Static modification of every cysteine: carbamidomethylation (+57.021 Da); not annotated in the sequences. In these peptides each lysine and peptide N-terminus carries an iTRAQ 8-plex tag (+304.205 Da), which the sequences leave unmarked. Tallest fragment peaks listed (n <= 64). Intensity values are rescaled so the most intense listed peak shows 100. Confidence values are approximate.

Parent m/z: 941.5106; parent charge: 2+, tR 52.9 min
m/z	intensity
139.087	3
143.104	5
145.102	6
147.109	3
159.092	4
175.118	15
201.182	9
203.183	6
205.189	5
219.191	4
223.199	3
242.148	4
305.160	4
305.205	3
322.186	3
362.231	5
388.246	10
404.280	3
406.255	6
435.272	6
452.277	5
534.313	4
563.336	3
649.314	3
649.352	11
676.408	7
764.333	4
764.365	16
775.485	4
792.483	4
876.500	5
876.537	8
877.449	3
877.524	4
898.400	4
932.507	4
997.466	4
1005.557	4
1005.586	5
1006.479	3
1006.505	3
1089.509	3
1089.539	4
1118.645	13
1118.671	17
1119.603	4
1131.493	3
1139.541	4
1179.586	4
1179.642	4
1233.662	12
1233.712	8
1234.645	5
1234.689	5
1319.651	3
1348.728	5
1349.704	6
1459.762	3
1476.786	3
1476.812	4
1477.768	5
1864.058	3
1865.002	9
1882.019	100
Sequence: TQDDLETVLQLFR, probability 99%
Modifications: only the fixed ones | Calculated mass: 1881.0150 Da | Mass error: -4.5 ppm | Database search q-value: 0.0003 | Stretches of unproven order: none
Matched peaks: y1 (175.118) | y2-NH3 (305.160) | y2 (322.186) | y6++ (388.246) | b1 (406.255) | y3 (435.272) | b2 (534.313) | y4 (563.336) | b3 (649.352) | y5 (676.408) | b4 (764.365) | y6 (775.485) | y7 (876.537) | b5 (877.449) | precursor-H2O++ (932.507) | y8 (1005.586) | b6 (1006.505) | b7-H2O (1089.539) | y9 (1118.645) | y10 (1233.662) | y11 (1348.728) | y12-NH3 (1459.762) | y12 (1476.786) | precursor (1882.019)

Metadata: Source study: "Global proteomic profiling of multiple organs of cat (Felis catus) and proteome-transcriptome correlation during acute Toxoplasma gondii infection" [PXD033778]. The sample is from Felis catus. Digestion protease: trypsin. Acquisition instrument: TripleTOF 5600.